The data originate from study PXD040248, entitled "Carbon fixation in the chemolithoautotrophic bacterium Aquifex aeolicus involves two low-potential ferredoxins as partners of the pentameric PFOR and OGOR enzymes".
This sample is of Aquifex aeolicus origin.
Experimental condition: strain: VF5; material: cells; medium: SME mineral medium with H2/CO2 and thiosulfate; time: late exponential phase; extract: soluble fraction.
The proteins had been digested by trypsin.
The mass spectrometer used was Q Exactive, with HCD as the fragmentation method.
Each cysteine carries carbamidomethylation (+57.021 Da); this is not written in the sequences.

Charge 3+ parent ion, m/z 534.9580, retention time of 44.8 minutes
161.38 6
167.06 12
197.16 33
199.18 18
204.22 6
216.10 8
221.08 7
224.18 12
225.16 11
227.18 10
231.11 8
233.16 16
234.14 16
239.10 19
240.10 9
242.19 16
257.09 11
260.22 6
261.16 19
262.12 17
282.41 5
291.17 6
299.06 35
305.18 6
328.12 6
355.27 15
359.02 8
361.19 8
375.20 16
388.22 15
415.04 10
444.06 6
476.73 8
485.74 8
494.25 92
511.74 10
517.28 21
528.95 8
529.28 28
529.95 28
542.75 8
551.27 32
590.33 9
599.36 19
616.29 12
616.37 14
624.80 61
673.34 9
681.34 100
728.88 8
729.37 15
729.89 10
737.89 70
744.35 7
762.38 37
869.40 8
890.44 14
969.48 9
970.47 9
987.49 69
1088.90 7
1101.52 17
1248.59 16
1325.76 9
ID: KLIFNPQGDREASK 99%
Elemental formula: C70H115N21O22 | Calculated mass: 1601.8526 Da | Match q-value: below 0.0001 | Protein match: Ribonucleoside-diphosphate reductase subunit beta (nrdB, O67475) | Precursor neutral mass: 1601.852 Da | Order taken from the database: G8-D9, R10-E11
Assignments: 681.34 y12 2+, 494.25 y9 2+, 737.89 y13 2+, 987.49 y9, 624.80 y11 2+, 762.38 y7, 551.27 y10 2+, 529.28 p-NH3 3+, 599.36 b5-NH3, 261.16 internal IF, 199.18 internal LI-CO, 1101.52 y10, 262.12 internal FN, 242.19 b2, 1248.59 y11, 375.20 internal IFN, 234.14 y2, 233.16 internal IF-CO, 355.27 b3, 729.37 y13-NH3 2+, 616.37 b5, 890.44 y8, 224.18 b2-H2O, 616.29 y11-NH3 2+, 225.16 b2-NH3, 227.18 internal LI, 970.47 y9-H2O M+1, 969.48 y9-H2O, 590.33 y5, 728.88 b13 2+, 528.95 p-H2O 3+, 542.75 y10-NH3 2+, 485.74 y9-NH3 2+, 744.35 y7-H2O, 305.18 y3